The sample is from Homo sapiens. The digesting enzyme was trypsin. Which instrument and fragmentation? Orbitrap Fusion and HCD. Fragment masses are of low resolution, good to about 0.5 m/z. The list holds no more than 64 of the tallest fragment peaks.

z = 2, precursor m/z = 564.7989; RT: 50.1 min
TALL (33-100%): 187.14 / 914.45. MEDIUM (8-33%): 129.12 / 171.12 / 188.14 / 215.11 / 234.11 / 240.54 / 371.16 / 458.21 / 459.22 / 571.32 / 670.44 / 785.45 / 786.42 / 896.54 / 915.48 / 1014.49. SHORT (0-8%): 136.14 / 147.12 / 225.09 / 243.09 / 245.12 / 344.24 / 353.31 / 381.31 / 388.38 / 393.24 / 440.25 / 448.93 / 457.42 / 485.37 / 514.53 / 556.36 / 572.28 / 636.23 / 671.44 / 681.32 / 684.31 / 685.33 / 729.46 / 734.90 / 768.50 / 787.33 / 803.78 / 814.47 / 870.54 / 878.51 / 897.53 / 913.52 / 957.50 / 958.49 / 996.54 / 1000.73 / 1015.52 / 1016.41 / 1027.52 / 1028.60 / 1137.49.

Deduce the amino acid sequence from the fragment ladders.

The precursor ion (m/z 564.7989, charge 2+) has a neutral mass of 1127.583 Da.

The y-ion series, read from the C-terminus, with a start of 19.018 (water plus a proton):
y1 147.12: +128.10 = K/Q
y2 234.11: +86.99 = S
y3 371.16: +137.05 = H
y4 458.21: +87.05 = S
y5 571.32: +113.11 = L/I
y6 670.44: +99.12 = V
y7 785.45: +115.01 = D
y8 914.45: +129.00 = E
y9 1027.52: +113.07 = L/I
Taking the last y ion from MH+ leaves 101.07 = T

b ladder from the N-terminus, baseline proton = 1.007:
b2 215.11: +214.10 = perhaps D + V, or L/I + T (order unknown)
b3 344.24: +129.13 = E
b4 459.22: +114.98 = D

The matching peptide is TLEDVISHSK; 1127.582 Da is its calculated mass. Note that the steps do not separate L from I or K from Q.

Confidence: confident, 99%
Ion assignments: 129.12: y_1-H2O, 147.12: y_1, 187.14: a_2, 215.11: b_2, 234.11: y_2, 344.24: b_3, 371.16: y_3, 393.24: y_7²⁺, 440.25: y_4-H2O, 458.21: y_4, 459.22: b_4, 571.32: y_5, 572.28: y_5 13C, 670.44: y_6, 785.45: y_7, 786.42: y_7 13C, 896.54: y_8-H2O, 914.45: y_8, 915.48: y_8 13C, 1027.52: y_9, 1028.60: y_9 13C